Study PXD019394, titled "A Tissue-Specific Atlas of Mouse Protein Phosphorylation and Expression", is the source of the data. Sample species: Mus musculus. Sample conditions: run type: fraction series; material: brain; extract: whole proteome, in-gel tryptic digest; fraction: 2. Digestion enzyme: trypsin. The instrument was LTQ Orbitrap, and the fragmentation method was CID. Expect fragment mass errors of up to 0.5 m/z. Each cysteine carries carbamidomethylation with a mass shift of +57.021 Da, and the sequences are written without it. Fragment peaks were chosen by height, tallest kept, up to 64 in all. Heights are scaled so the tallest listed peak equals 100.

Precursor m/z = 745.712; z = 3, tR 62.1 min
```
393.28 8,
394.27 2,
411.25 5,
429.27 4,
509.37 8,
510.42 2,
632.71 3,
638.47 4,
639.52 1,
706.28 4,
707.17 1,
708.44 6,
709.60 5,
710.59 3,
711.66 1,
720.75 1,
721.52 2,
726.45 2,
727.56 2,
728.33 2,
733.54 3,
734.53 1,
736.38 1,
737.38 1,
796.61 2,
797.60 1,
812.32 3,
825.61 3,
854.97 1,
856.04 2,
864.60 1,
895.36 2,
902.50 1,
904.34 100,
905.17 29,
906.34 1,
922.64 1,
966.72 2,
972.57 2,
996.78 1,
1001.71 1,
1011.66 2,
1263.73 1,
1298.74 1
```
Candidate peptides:
1. (-17.03)-QSTEPSIVM(+15.99)PSIGLSAEPPAPK [0.99]
PTMs: cyclisation to pyroglutamate on the N-terminus and oxidation on M9
Chemical formula: C98H159N23O34S
Monoisotopic mass: 2234.1141 Da
Share of listed intensity explained: 62%
Source protein: Microtubule-associated protein 2 (Map2, P20357)
Residues: 237-258
Neutral mass: 2234.114 Da
Assigned peaks:
411.25 b4-H2O
429.27 b4
632.71 y13++
638.47 y6
639.52 y6 isotope
706.28 y14++
708.44 b7-H2O
726.45 b7
796.61 y8
797.60 y8 isotope
812.32 y16++
825.61 b8
904.34 y18++
966.72 y10
972.57 b9